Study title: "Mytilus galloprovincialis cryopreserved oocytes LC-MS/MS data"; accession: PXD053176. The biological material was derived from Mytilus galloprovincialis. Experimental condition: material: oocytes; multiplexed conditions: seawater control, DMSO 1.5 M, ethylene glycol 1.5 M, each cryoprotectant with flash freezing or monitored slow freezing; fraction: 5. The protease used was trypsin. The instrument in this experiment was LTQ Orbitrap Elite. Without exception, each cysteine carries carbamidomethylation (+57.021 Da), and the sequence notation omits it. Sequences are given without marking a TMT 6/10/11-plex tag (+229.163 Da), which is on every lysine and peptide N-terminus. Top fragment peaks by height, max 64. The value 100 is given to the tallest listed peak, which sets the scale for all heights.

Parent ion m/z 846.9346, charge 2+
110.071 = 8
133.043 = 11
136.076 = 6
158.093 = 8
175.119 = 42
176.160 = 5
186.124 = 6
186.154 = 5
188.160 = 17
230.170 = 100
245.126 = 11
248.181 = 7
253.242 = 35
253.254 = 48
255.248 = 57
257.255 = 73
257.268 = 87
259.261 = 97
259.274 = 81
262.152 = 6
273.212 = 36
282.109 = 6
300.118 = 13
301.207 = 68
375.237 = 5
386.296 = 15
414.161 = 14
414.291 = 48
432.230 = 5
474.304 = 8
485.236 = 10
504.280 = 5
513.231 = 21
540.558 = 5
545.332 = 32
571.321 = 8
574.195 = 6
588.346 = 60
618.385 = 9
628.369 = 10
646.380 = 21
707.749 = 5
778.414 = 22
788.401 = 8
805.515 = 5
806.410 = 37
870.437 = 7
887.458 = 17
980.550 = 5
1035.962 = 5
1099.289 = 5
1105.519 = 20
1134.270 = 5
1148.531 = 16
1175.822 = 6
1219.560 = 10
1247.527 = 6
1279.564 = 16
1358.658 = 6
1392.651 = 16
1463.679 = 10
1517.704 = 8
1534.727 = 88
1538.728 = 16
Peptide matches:
#1 ALMTCPSDNVLSR (confidence 99%)
Modifications: only the fixed ones
Precursor mass error: +0.5 ppm
Intensity explained: 50%
Specificity: one end was not made by the enzyme
Residues the ladder does not order: P6-D8
Peak identities: 133.043 C(cam) immonium, 158.093 y1-NH3, 175.119 y1, 230.170 intact tag, 245.126 y2-NH3, 262.152 y2, 273.212 a1, 282.109 PSD-H2O internal, 300.118 PSD internal, 301.207 b1, 375.237 y3, 386.296 a2, 414.161 PSDN internal, 414.291 b2, 474.304 y4, 513.231 PSDNV internal, 545.332 b3, 571.321 y5-NH3, 588.346 y5, 618.385 a4, 628.369 b4-H2O, 646.380 b4, 778.414 a5, 788.401 b5-H2O, 806.410 b5, 870.437 y8-NH3, 887.458 y8, 1105.519 b8, 1148.531 y10, 1219.560 b9, 1279.564 y11, 1392.651 y12